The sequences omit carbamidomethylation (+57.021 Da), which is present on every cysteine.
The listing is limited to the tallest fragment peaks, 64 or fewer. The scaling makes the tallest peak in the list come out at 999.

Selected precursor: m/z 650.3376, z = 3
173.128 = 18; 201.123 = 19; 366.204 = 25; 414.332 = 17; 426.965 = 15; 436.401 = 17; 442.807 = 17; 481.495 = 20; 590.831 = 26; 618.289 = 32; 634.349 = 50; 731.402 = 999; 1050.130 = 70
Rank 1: SLATNMDASLTIPTATSVR
Reliability: 0.60
Next best: another sequence or form, probability 0.40
Annotation: a2 at 173.128, b2 at 201.123, y7++ at 366.204, b6 at 618.289, y6 at 634.349, y7 at 731.402

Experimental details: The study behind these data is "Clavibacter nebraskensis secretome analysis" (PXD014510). Sample from Clavibacter nebraskensis NCPPB 2581. Secretomes of a highly aggressive and a weakly aggressive Clavibacter nebraskensis strain were compared after growth in host (corn) and non-host (tomato) xylem sap. The design crosses two strains with two xylem sap media, with biological replicates, analysed by bottom-up proteomics. Cells removed by centrifugation and filtration; filtrate concentrated (10 kDa), TCA-acetone precipitation, reduction, alkylation, dialysis, trypsin digestion, C18 desalting; nanoLC (C18, 120 min gradient) Q Exactive. Sample details: material: bacterial secretome; strain: DOAB232 (weakly aggressive); medium: tomato xylem sap (non-host). Digestion of the proteins employed trypsin. Mass spectrometer: Q Exactive.